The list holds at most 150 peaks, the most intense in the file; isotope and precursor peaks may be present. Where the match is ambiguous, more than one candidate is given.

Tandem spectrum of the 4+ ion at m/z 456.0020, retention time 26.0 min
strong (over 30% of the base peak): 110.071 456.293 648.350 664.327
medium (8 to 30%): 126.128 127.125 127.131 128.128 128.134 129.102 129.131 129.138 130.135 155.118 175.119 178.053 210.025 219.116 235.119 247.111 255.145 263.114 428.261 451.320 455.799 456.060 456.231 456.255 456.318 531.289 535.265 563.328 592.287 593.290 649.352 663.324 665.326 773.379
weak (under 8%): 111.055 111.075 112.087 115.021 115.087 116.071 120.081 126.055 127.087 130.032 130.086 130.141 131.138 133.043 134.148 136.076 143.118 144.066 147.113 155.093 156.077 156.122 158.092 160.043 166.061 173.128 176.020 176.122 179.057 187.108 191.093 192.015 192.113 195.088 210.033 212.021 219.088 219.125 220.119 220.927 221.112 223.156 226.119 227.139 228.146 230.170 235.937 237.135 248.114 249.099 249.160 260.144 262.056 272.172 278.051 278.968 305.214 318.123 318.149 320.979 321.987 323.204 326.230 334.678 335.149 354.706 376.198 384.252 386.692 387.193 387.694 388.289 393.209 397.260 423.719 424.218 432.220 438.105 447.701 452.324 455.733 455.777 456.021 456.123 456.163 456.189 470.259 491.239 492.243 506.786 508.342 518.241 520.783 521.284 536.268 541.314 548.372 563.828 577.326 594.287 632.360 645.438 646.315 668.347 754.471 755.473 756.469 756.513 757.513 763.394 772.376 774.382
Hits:
1. RAIRGQQETLHVQER | 99%
Modified residues: none
Chemical formula: C75H129N29O24
Calculated mass: 1819.9765 Da
Share of listed intensity explained: 13%
Residues the ladder does not order: R1-A2, I3-E8, Q13-E14
Assigned peaks:
y1+ +R	175.119
y3+ +QE	432.220
y4+ +V	531.289
y5+ +H	668.347
y5++	334.678
b2+ +RA	228.146
b8++	470.259
b9++ +T	520.783
b10++ +L	577.326
y1-NH3+	158.092
immonium H	110.071
immonium R-NH3	112.087
immonium H 13C	111.075
y1+ 13C	176.122
b9++ 13C	521.284
Likely interfering peptide: M(+15.99)VATGVC(+57.02)R [z=2] - b2+ 247.111, b3+ 318.149, y2+ 335.149, y4+ 491.239, y5+ 592.287, y6+ 663.324

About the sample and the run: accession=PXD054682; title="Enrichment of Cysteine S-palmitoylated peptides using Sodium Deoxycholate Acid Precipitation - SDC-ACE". Species in the dataset: Acyrthosiphon pisum and Mus musculus. The study introduces SDC-ACE, an enrichment method for S-palmitoylated peptides based on their co-precipitation with sodium deoxycholate under acidic conditions. It is applied to mouse brain, to six mouse tissues compared by TMTpro labelling, and to brains of diabetic db/db mice versus wild type. Recorded for this sample: material: tissue membrane protein fraction (pooled TMT mix of six tissues); tmt channels: kidney, heart, brain, liver, brown adipose tissue, white adipose tissue (2 replicates each), tissue mixture; extract: SDC-ACE enriched de-palmitoylated peptides; method: TMTpro labelling, high pH RP fractionation, Orbitrap Exploris 480, HCD; fraction: high pH fraction 03. Digestion enzyme: trypsin. Fragmentation was done with HCD.